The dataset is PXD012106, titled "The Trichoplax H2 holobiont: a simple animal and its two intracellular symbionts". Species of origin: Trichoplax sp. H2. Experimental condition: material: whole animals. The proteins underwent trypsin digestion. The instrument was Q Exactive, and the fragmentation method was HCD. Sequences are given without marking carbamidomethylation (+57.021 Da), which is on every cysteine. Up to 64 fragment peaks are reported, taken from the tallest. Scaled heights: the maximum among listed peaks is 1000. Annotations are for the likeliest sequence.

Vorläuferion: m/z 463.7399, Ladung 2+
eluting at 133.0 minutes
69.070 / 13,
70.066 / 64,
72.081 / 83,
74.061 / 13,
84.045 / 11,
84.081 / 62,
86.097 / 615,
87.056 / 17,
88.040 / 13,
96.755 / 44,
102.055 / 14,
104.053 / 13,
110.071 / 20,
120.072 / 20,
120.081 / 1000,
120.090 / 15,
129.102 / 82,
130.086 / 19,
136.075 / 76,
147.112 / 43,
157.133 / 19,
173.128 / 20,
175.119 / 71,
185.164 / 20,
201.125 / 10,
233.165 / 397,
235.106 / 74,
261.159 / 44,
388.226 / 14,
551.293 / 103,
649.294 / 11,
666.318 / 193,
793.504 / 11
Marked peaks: 175.119 y1 +R | 388.226 y3 +NV | 551.293 y4 +Y | 666.318 y5 +D | 261.159 b2 +FL | 649.294 y5-NH3 | 233.165 a2 | 72.081 immonium V | 86.097 immonium L/I | 87.056 immonium N | 88.040 immonium D | 120.081 immonium F | 136.075 immonium Y
Leading candidate: FLDYNVR (very likely)
Modifications: none
Mass error: -0.6 ppm
Intensity explained: 82%
Bond coverage: 4 of 6
From protein: ATP synthase subunit (TRIADDRAFT_51313, B3RIG8)
Measured neutral mass: 925.465 Da
Residues the ladder does not order: F1-L2, N5-V6